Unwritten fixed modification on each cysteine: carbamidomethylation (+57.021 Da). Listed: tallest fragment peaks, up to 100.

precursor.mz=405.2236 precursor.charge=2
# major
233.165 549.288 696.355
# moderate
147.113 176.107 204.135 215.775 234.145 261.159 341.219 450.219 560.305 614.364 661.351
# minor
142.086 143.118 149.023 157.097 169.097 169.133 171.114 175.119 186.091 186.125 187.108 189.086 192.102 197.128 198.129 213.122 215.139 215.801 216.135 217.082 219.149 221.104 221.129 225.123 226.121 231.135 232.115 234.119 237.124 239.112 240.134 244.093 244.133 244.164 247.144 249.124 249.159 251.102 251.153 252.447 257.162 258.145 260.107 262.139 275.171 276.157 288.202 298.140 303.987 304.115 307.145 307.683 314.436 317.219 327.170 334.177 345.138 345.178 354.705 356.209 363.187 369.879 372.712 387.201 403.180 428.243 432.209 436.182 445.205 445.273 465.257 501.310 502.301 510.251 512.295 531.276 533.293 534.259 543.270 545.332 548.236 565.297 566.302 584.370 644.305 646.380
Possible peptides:
* LFVSESK [moderate, 65%]
* IFVSESK [very low, 35%]
The sequence fits with Ile and with Leu.
Observed mass: 808.433 Da
Annotation for the first candidate: y1 (147.113) | y2 (234.145) | y3 (363.187) | y4 (450.219) | y5 (549.288) | y6 (696.355) | b2 (261.159) | y2-H2O (216.135) | y3-H2O (345.178) | y4-H2O (432.209) | y5-H2O (531.276) | a2 (233.165) | int(VS-H2O) (169.097) | int(VS) (187.108) | int(SE-CO) (189.086) | int(SE) (217.082) | int(FV-CO) (219.149) | int(FV) (247.144) | int(SES) (304.115) | int(FVS) (334.177) | int(VSES) (403.180)

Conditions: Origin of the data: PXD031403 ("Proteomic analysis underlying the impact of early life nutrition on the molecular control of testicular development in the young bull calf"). The sample was obtained from Bos taurus. Sample details: material: testes parenchyma. Digested with trypsin. MS/MS on Q Exactive, fragmentation by HCD.